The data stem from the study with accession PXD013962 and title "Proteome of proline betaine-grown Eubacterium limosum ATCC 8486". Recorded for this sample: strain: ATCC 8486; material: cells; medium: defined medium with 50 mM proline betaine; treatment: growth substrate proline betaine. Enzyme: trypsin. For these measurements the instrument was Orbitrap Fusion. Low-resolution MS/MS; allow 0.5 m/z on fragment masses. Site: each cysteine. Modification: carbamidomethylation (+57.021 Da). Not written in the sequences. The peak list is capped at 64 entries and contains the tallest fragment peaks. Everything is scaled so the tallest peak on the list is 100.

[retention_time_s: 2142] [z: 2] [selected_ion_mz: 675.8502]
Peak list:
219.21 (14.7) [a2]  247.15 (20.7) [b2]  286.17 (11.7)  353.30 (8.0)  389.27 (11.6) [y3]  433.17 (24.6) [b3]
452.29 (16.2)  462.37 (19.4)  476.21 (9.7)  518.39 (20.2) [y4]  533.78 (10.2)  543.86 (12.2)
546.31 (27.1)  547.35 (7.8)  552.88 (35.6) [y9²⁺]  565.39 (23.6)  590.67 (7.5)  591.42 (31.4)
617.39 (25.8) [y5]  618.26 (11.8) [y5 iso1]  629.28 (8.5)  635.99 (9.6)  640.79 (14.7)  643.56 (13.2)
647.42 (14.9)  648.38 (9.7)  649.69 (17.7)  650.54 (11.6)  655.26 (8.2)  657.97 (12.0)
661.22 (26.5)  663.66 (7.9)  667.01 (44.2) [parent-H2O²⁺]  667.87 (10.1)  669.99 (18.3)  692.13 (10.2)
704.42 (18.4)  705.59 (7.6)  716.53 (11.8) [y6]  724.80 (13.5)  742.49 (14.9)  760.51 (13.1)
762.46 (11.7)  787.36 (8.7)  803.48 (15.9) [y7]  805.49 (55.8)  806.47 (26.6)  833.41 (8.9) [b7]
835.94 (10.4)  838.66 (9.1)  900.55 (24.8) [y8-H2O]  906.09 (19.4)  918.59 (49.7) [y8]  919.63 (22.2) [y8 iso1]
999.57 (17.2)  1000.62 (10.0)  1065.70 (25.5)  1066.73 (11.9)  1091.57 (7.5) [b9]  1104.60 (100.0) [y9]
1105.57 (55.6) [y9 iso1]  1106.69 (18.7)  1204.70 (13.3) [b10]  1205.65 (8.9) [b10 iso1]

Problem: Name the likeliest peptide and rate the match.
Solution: FVWDSVVEEIK
Posterior probability: 0.98

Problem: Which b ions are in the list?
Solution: b2, b3, b7, b9 and b10.

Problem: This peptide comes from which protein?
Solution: Thioredoxin reductase (trxB_3, A0A6N3BGQ9), residues 195 to 205 (other genes whose proteins hold it: 1).

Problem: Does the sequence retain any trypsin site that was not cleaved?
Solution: None.

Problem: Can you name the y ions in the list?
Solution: y3, y4, y5, y6, y7, y8 and y9.